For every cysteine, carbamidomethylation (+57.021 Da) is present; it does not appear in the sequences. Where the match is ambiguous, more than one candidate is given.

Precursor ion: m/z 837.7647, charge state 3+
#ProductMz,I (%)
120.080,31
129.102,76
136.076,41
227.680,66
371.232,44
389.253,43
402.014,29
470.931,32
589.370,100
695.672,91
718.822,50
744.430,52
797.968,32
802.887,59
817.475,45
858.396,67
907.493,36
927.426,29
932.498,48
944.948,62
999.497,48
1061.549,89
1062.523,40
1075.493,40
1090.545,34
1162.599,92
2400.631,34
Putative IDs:
1) IKEPLYYWQQTEDDLTVTIR [90%]
Precursor error: +1.2 ppm | Backbone bonds with an ion: 9 of 19 | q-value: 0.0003 | From protein: NudC domain-containing protein 1 (NUDCD1, Q96RS6) | Species: Homo sapiens | Measured neutral mass: 2510.272 Da | Residues whose order the peaks leave open: I1-E3, P4-Y6, W8-Q10, D14-L15, T16-V17, T18-R20
Explained peaks:
Imm-Y: 136.076
b3: 371.232
y3: 389.253
y5: 589.370
b6: 744.430
y13++: 802.887
y7: 817.475
b7: 907.493
y8: 932.498
y9: 1061.549
y17-NH3++: 1062.523
y10: 1162.599

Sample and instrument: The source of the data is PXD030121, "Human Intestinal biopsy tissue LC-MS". The sample material stems from Homo sapiens. Recorded for this sample: material: colon biopsy tissue; clinical group: severe ulcerative colitis; treatment: none (no infliximab history). Peptides were produced with trypsin as the protease. Acquired on Orbitrap Exploris 480 with HCD.